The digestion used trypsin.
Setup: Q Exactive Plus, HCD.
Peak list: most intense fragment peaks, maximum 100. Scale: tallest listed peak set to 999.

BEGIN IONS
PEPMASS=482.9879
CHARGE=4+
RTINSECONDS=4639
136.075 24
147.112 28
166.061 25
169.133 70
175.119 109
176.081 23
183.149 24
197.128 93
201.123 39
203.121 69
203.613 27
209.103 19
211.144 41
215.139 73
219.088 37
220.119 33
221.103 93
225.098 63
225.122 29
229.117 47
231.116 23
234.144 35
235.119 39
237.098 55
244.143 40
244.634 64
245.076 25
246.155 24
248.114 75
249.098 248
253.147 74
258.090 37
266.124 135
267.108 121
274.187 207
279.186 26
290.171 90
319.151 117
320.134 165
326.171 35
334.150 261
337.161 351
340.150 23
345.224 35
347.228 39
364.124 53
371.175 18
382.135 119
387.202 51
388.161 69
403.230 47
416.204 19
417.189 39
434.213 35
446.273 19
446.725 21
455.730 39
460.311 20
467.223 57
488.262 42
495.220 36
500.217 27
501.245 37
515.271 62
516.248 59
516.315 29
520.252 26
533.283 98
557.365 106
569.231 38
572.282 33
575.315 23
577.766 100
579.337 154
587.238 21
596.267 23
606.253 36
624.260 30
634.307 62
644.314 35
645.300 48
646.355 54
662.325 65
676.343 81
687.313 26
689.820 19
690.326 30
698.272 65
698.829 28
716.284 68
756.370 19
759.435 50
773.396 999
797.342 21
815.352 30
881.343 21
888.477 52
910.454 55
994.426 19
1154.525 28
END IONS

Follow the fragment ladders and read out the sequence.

Given a precursor m/z of 482.9879 and a charge of 4+, the neutral mass equals 1927.922 Da.

y series, read from the C-terminus, beginning at water plus a proton (19.018):
y1 175.119: +156.101 = R
y2 274.187: +99.068 = V
y3 403.230: +129.043 = E
y4 516.315: +113.085 = L/I
y5 676.343: +160.028 = C(+57.02)
y6 773.396: +97.053 = P
y7 910.454: +137.058 = H
y9 1154.525: +244.071 = a gap that fits D + E, or M(+15.99) + P (order open)
Gap between the last y ion and the whole peptide (MH+): 774.40 = a stretch of undetermined residues

b ladder, starting at 1.007 for a proton, read from the N-terminus:
b2 266.124: +265.117 = a gap that fits H + Q (order open)
b3 337.161: +71.037 = A
b4 434.213: +97.052 = P
b5 533.283: +99.070 = V
b6 662.325: +129.042 = E

The complement of y 1154.525 lies 113.09 from b 662.325: L/I

Putting the steps together: [265.117]APVEL[244.071]HPC[Carbamidomethyl]LEVR. This is not a full sequence. L stands for leucine or isoleucine, which have the same mass.

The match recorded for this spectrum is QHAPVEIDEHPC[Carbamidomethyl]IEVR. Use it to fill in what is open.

- QH: calculated 265.117, observed 265.117
- DE: calculated 244.070, observed 244.071
Its calculated mass is 1927.921 Da, and the precursor gives 1927.922.

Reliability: 99%
Marked peaks: 175.119: y1; 274.187: y2; 403.230: y3; 516.315: y4; 676.343: y5; 773.396: y6; 387.202: y6^2+; 910.454: y7; 455.730: y7^2+; 520.252: y8^2+; 1154.525: y9; 577.766: y9^2+; 634.307: y10^2+; 698.829: y11^2+; 266.124: b2; 337.161: b3; 434.213: b4; 533.283: b5; 662.325: b6; 756.370: y6-NH3; 446.725: y7-H2O^2+; 689.820: y11-H2O^2+; 248.114: b2-H2O; 249.098: b2-NH3; 319.151: b3-H2O; 320.134: b3-NH3; 416.204: b4-H2O; 417.189: b4-NH3; 515.271: b5-H2O; 644.314: b6-H2O; 645.300: b6-NH3; 169.133: int(PV-CO); 197.128: int(PV); 201.123: int(VE-CO); 209.103: int(HA); 229.117: int(VE); 235.119: int(HP); 245.076: int(DE); 258.090: int(PC[Carbamidomethyl]); 267.108: int(EH); 326.171: int(PVE); 364.124: int(DEH-H2O); 371.175: int(PC[Carbamidomethyl]I); 382.135: int(DEH); 495.220: int(IDEH); 500.217: int(PC[Carbamidomethyl]IE); 690.326: y11-H2O^2+ iso1
Looks chimeric with: SHYLADSDPLISK [z=3] - 147.112: y1; 225.098: b2; 234.144: y2; 347.228: y3; 388.161: b3; 460.311: y4; 501.245: b4; 557.365: y5; 572.282: b5; 687.313: b6